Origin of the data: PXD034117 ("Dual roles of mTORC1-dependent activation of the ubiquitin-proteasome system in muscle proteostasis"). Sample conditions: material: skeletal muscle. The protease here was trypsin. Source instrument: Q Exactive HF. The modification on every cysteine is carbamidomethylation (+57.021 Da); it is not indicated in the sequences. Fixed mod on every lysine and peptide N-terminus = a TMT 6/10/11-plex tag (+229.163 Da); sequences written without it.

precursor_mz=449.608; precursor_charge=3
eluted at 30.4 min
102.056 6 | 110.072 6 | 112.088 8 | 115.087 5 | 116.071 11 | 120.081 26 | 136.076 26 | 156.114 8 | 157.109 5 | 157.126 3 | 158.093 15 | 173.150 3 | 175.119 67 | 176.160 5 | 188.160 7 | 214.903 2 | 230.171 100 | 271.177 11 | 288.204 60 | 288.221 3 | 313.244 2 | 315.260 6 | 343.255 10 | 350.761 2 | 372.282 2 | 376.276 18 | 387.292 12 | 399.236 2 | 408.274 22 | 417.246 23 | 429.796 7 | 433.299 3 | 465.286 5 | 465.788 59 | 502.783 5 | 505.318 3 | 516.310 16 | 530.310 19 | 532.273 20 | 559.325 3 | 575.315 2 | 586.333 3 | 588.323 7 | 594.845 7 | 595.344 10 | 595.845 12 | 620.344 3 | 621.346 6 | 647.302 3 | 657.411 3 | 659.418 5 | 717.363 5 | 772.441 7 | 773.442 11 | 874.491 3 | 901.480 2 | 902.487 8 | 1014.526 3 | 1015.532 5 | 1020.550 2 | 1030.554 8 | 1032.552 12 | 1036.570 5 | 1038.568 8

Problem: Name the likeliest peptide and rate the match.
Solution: IKDDEIR - confident, 99%

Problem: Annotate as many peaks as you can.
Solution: 175.119 [y1]; 288.204 [y2]; 417.246 [y3]; 532.273 [y4]; 647.302 [y5]; 502.783 [y6^2]; 343.255 [b1]; 350.761 [b2^2]; 408.274 [b3^2]; 465.788 [b4^2]; 530.310 [b5^2]; 157.109 [y1-18]; 158.093 [y1-17]; 271.177 [y2-17]; 399.236 [y3-18]; 315.260 [a1]; 588.323 [int(KDD)]; 717.363 [int(KDDE)]; 102.056 [immonium E]; 112.088 [immonium R-17]; 230.171 [cleaved tag]

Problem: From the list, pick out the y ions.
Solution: y1, y2, y3, y4, y5 and y6.

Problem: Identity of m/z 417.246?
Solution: The signal at m/z 417.246 corresponds to y3, namely the last 3 residues (EIR), charge 1+.

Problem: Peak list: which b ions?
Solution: b1, b2, b3, b4 and b5.